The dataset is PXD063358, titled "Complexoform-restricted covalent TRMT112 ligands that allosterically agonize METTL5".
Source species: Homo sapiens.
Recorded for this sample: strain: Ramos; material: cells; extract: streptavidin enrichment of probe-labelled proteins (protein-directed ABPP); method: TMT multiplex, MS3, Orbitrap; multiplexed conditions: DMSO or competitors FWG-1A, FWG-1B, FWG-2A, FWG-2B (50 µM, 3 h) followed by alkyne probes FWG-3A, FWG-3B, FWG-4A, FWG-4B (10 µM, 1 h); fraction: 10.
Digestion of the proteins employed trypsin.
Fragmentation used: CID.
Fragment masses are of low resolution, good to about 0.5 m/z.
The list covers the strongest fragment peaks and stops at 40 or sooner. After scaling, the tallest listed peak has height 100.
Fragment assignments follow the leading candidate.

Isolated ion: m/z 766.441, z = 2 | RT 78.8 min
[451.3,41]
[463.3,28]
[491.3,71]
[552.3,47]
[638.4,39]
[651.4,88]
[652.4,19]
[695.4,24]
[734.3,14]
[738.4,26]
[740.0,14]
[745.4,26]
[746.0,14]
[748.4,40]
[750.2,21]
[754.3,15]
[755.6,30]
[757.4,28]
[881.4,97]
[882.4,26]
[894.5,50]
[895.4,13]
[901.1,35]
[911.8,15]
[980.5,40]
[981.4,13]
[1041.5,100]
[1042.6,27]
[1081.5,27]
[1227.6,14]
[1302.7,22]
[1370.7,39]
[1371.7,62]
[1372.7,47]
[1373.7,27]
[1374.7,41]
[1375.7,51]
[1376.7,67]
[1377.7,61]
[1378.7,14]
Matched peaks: 451.3 (y1+); 552.3 (y2+); 651.4 (y3+); 738.4 (y4+); 894.5 (y5+); 1041.5 (y6+); 491.3 (b2+); 638.4 (b3+); 881.4 (b5+); 980.5 (b6+); 1081.5 (b7+); 463.3 (a2+); 757.4 (p-H2O++); 652.4 (y3+ M+1); 882.4 (b5+ M+1); 895.4 (y5+ M+1); 981.4 (b6+ M+1); 1042.6 (y6+ M+1)
Best candidate: (tmtpro)-DAM(ox)RSVTK(tmtpro) - 0.98
Modifications: a TMTpro tag on the N-terminus, oxidation on M3 and a TMTpro tag on K8 | Formula: C52[13C]14H116N14[15N]4O20S | Monoisotopic mass: 1530.8685 Da | Backbone bonds with an ion: 6 of 7 | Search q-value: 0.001 | From protein: Probable ATP-dependent RNA helicase DDX56 (DDX56, Q9NY93) | Residues: 432-439 | Stretches of unproven order: D1-A2